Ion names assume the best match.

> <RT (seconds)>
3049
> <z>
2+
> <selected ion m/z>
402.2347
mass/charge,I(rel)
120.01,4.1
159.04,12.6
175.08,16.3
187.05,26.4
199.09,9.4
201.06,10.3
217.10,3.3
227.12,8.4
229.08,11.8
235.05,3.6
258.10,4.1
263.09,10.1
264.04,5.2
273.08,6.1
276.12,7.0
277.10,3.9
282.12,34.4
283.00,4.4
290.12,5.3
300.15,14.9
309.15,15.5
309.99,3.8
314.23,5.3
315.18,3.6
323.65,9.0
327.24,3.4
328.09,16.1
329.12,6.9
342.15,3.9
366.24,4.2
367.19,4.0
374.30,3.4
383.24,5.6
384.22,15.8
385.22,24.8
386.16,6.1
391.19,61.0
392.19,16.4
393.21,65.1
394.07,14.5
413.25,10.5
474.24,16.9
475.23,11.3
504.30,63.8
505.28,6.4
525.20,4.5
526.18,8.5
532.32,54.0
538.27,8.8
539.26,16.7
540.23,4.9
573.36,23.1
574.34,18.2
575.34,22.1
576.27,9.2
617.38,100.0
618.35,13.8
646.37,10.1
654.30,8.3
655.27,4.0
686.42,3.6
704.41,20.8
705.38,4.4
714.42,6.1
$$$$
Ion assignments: 159.04 is a2, 175.08 is y1, 187.05 is b2, 273.08 is y2-NH3, 282.12 is b3-H2O, 290.12 is y2, 300.15 is b3, 309.15 is y5++, 391.19 is y3, 392.19 is y3 isotope, 393.21 is precursor-H2O++, 413.25 is b4, 504.30 is y4, 505.28 is y4 isotope, 617.38 is y5, 618.35 is y5 isotope, 686.42 is y6-H2O, 704.41 is y6, 705.38 is y6 isotope
First choice: VSLLTDR
Certainty: 0.99
Monoisotopic mass: 802.4549 Da
Precursor mass error: -0.0 ppm
Share of listed intensity explained: 53%
Bonds covered: 6 of 6
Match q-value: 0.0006
Source protein: Uncharacterized protein (HNR31_001727, A0A7W0BXV7)
Position in protein: 91-97
Species: Thermaerobacillus caldiproteolyticus
Neutral mass: 802.455 Da
Residues the ladder does not order: none

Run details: The analysed material came from Thermaerobacillus caldiproteolyticus. Conditions of this sample: strain: 1A02591; material: culture supernatant (secretome); medium: casein medium (0.3% casein, 0.2% yeast extract, artificial seawater, pH 7.5); time: 12 h growth at 55°C; extract: TCA/acetone precipitated proteins, trypsin digest; genome: JAEILW000000000. Digestion of the proteins employed trypsin. Run on LTQ Orbitrap Elite, fragmented with CID. Low-resolution MS/MS; allow 0.5 m/z on fragment masses.